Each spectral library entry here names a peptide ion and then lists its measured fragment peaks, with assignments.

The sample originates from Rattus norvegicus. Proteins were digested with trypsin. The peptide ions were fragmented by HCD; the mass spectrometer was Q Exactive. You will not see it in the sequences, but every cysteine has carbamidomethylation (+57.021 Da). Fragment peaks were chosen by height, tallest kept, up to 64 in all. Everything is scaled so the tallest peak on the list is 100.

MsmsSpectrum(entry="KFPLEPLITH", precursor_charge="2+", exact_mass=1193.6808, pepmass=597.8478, mz=np.array([156.0766, 919.5247, 580.3444, 257.1240, 199.1812, 187.1434, 175.1187, 211.1443, 340.1852, 201.1234, 183.1492, 276.1704, 147.1124, 227.1756, 324.2308, 231.1499, 173.1289, 253.0931, 197.1292, 709.3870, 691.3732, 215.1389, 333.0866, 226.1194, 143.1179, 550.3177, 262.1527, 221.1295, 258.1600, 212.9498, 663.4100, 239.1149, 229.1203, 651.3813, 485.2716, 344.1441, 159.0907, 155.0817, 823.4216, 965.5552, 233.1650, 300.8186, 860.4798, 407.2628, 370.2094, 542.3306, 822.4695, 158.0937, 864.4863, 157.1324, 303.1735, 793.4238, 320.1231, 185.1644, 901.5138, 437.2341, 824.4125, 288.2051, 659.6899, 628.3439, 636.3110, 750.4179, 183.1136, 299.9891]), RelativeIntensity=np.array([100, 95, 86, 83, 78, 76, 67, 65, 62, 61, 58, 46, 32, 32, 32, 30, 30, 30, 29, 25, 24, 24, 24, 23, 23, 22, 21, 21, 21, 20, 20, 20, 20, 19, 18, 18, 18, 17, 17, 17, 17, 17, 17, 17, 17, 16, 16, 16, 16, 16, 16, 15, 15, 15, 15, 15, 15, 14, 14, 14, 14, 14, 14, 14]), ann=["y1", "y8", "y5", "y2", "", "", "", "", "int. PLE", "", "", "b2", "", "", "", "", "", "", "", "y6", "y6-H2O", "", "", "", "", "", "", "", "b2-H2O", "", "int. PLEPLI", "y2-H2O", "", "", "", "", "", "", "", "", "", "", "", "", "y3", "", "y7", "", "", "", "", "", "", "", "y8-H2O", "", "", "", "", "", "", "", "", ""])
Confidence: 0.99